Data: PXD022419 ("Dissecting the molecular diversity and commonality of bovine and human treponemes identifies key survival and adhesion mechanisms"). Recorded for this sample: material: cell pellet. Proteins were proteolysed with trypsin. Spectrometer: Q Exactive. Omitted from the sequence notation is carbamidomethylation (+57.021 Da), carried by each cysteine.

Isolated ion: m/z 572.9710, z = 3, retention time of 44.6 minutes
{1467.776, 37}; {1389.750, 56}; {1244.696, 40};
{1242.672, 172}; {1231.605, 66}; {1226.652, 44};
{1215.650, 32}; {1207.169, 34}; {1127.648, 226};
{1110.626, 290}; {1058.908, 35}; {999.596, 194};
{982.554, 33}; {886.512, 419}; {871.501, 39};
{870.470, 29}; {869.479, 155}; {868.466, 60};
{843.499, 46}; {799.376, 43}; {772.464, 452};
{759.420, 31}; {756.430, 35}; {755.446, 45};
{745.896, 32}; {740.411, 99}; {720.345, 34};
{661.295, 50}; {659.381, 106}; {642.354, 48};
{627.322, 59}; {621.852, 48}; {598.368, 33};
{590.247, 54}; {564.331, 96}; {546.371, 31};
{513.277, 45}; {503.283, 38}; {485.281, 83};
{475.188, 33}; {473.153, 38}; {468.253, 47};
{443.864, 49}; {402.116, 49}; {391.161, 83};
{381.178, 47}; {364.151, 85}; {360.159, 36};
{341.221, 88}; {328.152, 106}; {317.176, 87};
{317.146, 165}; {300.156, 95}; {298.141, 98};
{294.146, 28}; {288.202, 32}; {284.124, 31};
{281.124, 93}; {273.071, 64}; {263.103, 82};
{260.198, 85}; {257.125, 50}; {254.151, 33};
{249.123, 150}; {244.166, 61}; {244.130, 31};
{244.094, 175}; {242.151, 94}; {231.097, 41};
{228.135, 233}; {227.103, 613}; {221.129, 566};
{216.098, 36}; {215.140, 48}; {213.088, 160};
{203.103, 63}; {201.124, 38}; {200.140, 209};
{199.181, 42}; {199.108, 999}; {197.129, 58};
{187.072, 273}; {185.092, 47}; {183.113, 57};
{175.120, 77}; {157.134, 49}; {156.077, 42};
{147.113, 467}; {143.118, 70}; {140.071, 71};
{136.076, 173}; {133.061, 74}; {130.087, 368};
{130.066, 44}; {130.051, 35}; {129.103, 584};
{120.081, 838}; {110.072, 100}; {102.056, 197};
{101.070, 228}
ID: PETFDQLNIRENIK
Match confidence: 50%
Alternatives: PETFDQLNIRENLK (50%)
These differ only by I and L, which have the same mass.
Fragment matches (first sequence):
147.113: y1
260.198: y2
503.283: y4
659.381: y5
772.464: y6
886.512: y7
999.596: y8
1127.648: y9
564.331: y9++
1242.672: y10
621.852: y10++
1389.750: y11
745.896: y12++
227.103: b2
328.152: b3
590.247: b5
129.103: y1-H2O
130.087: y1-NH3
485.281: y4-H2O
642.354: y5-NH3
755.446: y6-NH3
869.479: y7-NH3
982.554: y8-NH3
1110.626: y9-NH3
720.345: b12-H2O++
199.108: a2
300.156: a3
200.140: internal-LN-CO
203.103: internal-ET-CO
213.088: internal-ET-H2O
216.098: internal-DQ-CO
221.129: internal-TF-CO
228.135: internal-LN
231.097: internal-ET
242.151: internal-QL
244.094: internal-DQ
249.123: internal-TF
263.103: internal-FD
341.221: internal-LNI
364.151: internal-TFD
391.161: internal-FDQ
513.277: internal-NIRE
101.070: imm(Q)
102.056: imm(E)
120.081: imm(F)